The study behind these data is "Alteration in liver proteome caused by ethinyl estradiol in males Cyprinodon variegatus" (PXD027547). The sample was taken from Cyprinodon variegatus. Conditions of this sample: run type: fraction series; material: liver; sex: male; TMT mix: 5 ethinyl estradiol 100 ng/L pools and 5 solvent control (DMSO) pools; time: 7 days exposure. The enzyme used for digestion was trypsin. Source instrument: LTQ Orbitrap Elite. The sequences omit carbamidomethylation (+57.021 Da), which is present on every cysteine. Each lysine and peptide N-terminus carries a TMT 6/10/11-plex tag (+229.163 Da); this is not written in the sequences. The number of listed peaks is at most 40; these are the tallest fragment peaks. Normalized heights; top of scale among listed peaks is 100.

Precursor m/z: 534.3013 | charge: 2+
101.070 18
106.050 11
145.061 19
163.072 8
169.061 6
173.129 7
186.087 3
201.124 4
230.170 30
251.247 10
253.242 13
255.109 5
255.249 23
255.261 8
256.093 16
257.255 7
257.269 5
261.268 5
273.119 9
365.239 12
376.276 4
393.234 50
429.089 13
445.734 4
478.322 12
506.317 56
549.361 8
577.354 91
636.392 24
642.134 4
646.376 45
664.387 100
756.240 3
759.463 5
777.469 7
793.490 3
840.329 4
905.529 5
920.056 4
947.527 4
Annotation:
* 106.050 = y(1) +S
* 163.072 = y(2) +G
* 393.234 = b(1) +Y
* 506.317 = b(2) +L
* 577.354 = b(3) +A
* 664.387 = b(4) +S
* 777.469 = b(5) +L
* 905.529 = b(6) +Q
* 145.061 = y(2)-18
* 273.119 = y(3)-18
* 646.376 = b(4)-18
* 759.463 = b(5)-18
* 365.239 = a(1)
* 478.322 = a(2)
* 549.361 = a(3)
* 636.392 = a(4)
* 173.129 = int. SL-28
* 186.087 = int. QG
* 201.124 = int. SL
* 101.070 = imm Q
* 230.170 = intact tag
Top hit: YLASLQGS 99%
Molecular formula: C45[13C]4H79N10[15N]O15
Error: +1.8 ppm
Explained intensity: 79%
Bond coverage: 7 of 7
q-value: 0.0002
Protein: Acireductone dioxygenase (ADI1, A0A3Q2DVN2)
Species: Cyprinodon variegatus
Precursor neutral mass: 1066.588 Da
Residues whose order the peaks leave open: none